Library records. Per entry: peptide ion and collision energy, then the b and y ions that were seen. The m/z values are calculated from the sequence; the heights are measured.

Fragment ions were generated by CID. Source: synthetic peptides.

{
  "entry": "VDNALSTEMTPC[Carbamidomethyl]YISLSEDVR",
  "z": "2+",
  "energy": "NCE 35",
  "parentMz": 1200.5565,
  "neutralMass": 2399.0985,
  "peak_list": [[513.267, 30, "b5+"], [518.257, 20, "y4+"], [605.289, 110, "y5+"], [701.346, 10, "b7+"], [718.373, 40, "y6+"], [805.405, 280, "y7+"], [830.389, 30, "b8+"], [918.489, 70, "y8+"], [944.427, 40, "y16++"], [961.430, 50, "b9+"], [1000.969, 20, "y17++"], [1062.477, 140, "b10+"], [1081.552, 40, "y9+"], [1093.509, 20, "y19++"], [1159.530, 20, "b11+"], [1241.583, 20, "y10+"], [1338.636, 999, "y11+"], [1439.683, 300, "y12+"], [1482.624, 20, "b13+"], [1570.724, 160, "y13+"], [1595.708, 70, "b14+"], [1682.740, 10, "b15+"], [1699.767, 60, "y14+"], [1795.824, 40, "b16+"], [1800.814, 40, "y15+"], [1887.846, 70, "y16+"]]
}

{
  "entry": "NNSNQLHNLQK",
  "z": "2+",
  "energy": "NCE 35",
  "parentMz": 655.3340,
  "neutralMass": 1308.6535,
  "peak_list": [[229.093, 149, "b2+"], [275.171, 138, "y2+"], [316.125, 64, "b3+"], [388.255, 191, "y3+"], [430.168, 53, "b4+"], [440.754, 21, "y7++"], [461.710, 21, "b8++"], [497.775, 85, "y8++"], [502.298, 819, "y4+"], [518.252, 64, "b9++"], [541.291, 861, "y9++"], [558.227, 159, "b5+"], [582.281, 170, "b10++"], [598.313, 542, "y10++"], [639.357, 999, "y5+"], [671.311, 106, "b6+"], [752.441, 489, "y6+"], [808.370, 574, "b7+"], [880.500, 181, "y7+"], [922.413, 266, "b8+"], [994.543, 351, "y8+"], [1035.497, 425, "b9+"], [1081.575, 330, "y9+"], [1163.555, 500, "b10+"]]
}

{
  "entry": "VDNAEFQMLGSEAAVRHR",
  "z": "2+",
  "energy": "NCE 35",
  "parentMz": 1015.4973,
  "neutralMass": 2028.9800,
  "peak_list": [[709.422, 50, "y6+"], [751.388, 100, "y13++"], [815.910, 20, "y14++"], [851.428, 20, "y15++"], [908.450, 999, "y16++"], [935.393, 10, "b8+"], [965.963, 90, "y17++"], [982.518, 40, "y9+"], [1048.477, 20, "b9+"], [1095.602, 10, "y10+"], [1718.817, 20, "b16+"], [1855.876, 70, "b17+"]]
}

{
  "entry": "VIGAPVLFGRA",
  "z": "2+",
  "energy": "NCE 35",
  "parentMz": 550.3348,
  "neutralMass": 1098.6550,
  "peak_list": [[213.160, 100, "b2+"], [270.181, 150, "b3+"], [303.178, 50, "y3+"], [341.218, 260, "b4+"], [380.229, 80, "y7++"], [415.748, 20, "y8++"], [438.271, 10, "b5+"], [444.259, 20, "y9++"], [450.246, 70, "y4+"], [500.801, 70, "y10++"], [505.811, 100, "b10++"], [537.340, 30, "b6+"], [563.330, 50, "y5+"], [650.424, 40, "b7+"], [662.398, 20, "y6+"], [759.451, 999, "y7+"], [797.492, 50, "b8+"], [830.488, 20, "y8+"], [887.510, 529, "y9+"]]
}

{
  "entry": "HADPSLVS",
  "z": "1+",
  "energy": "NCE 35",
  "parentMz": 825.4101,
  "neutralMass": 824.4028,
  "peak_list": [[324.130, 160, "b3+"], [502.287, 170, "y5+"], [508.215, 20, "b5+"], [617.314, 80, "y6+"], [621.299, 290, "b6+"], [720.367, 999, "b7+"]]
}

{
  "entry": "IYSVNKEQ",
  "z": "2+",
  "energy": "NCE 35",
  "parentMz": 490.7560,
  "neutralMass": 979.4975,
  "peak_list": [[277.155, 240, "b2+"], [364.187, 30, "b3+"], [404.214, 30, "y3+"], [417.721, 30, "b7++"], [434.214, 80, "y7++"], [463.255, 999, "b4+"], [518.257, 70, "y4+"], [617.325, 50, "y5+"], [704.357, 559, "y6+"], [705.393, 190, "b6+"], [834.436, 80, "b7+"], [867.421, 20, "y7+"]]
}

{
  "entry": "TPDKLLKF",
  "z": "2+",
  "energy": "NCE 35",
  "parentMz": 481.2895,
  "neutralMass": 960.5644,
  "peak_list": [[166.086, 270, "y1+"], [199.108, 50, "b2+"], [278.160, 10, "b5++"], [294.181, 90, "y2+"], [314.135, 50, "b3+"], [334.703, 20, "b6++"], [382.239, 170, "y6++"], [398.750, 999, "b7++"], [407.265, 40, "y3+"], [430.766, 320, "y7++"], [442.230, 60, "b4+"], [520.349, 40, "y4+"], [555.314, 50, "b5+"], [648.444, 70, "y5+"], [668.398, 290, "b6+"], [763.471, 80, "y6+"], [796.493, 589, "b7+"], [860.524, 10, "y7+"]]
}